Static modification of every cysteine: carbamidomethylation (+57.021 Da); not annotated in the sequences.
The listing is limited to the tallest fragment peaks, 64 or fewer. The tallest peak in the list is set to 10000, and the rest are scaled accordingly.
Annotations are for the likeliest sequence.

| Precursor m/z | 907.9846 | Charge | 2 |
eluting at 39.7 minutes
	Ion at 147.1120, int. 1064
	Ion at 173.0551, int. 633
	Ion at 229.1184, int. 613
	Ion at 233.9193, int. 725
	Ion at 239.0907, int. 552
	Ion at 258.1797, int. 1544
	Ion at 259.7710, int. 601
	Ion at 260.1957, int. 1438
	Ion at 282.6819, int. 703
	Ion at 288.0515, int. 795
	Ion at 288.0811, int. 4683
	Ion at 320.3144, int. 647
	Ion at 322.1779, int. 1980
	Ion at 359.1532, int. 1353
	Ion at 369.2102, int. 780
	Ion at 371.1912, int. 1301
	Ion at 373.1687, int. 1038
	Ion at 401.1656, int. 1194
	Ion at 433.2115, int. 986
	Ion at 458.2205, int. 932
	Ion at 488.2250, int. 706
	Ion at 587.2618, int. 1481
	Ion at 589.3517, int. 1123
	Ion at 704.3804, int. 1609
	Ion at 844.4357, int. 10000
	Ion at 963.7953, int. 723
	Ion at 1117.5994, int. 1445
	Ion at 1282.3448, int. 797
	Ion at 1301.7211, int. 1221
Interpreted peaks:
147.1120 y1
260.1957 y2
589.3517 y5
704.3804 y6
1117.5994 y10
1301.7211 y12
173.0551 b2
288.0811 b3
401.1656 b4
373.1687 a4
371.1912 internal-AIDA
Assignment: DGDLIAIDAVKN(deam)TIDLK
Conf.: 98%
Also possible: none found
Modified residues: deamidation on N12
Chemical formula: C79H135N19O29
Calculated mass: 1813.9673 Da
Matched intensity: 39%
Protein match: Dihydroxy-acid dehydratase (ilvD, A5FFY6)
Protein's organism: Flavobacterium johnsoniae
Order not fixed by the main ion series: D1-G2, A6-I7, D8-K11, T13-D15

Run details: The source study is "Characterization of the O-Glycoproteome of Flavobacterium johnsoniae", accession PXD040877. Derived from Flavobacterium johnsoniae UW101. The sample: strain: UW101; material: soluble fraction; extract: SDS-PAGE gel bands, trypsin digest. Digestion of the proteins employed trypsin. Spectra were acquired on Orbitrap Fusion Lumos.